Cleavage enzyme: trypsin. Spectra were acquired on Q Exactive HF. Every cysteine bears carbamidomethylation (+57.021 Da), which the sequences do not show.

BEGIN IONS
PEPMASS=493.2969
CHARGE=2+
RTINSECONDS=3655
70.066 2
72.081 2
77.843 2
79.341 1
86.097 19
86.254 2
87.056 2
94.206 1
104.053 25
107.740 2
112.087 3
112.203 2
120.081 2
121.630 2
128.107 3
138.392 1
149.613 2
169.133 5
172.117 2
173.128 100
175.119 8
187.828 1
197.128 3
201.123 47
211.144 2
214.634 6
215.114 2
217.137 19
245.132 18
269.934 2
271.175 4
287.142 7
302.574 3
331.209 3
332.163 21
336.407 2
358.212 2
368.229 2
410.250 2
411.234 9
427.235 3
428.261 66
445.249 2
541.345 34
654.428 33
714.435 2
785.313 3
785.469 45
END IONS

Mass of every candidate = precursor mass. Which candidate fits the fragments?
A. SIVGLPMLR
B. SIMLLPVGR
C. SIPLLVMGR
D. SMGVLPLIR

B fits best. A count of matched b and y ions gives 3 for A, 11 for B, 3 for C and 1 for D.

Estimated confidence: secure
Annotation: 70.066 imm P, 72.081 imm V, 86.097 imm L/I, 104.053 imm M, 112.087 imm R-NH3, 169.133 internal PV-CO, 173.128 a2, 175.119 y1, 197.128 internal PV, 201.123 b2, 211.144 internal LP, 214.634 y4^2, 215.114 y2-NH3, 217.137 internal IM-CO, 245.132 internal IM, 271.175 y5^2, 331.209 y3, 332.163 b3, 358.212 internal IML, 410.250 y4-H2O, 411.234 y4-NH3, 427.235 b4-H2O, 428.261 y4, 445.249 b4, 541.345 y5, 654.428 y6, 785.469 y7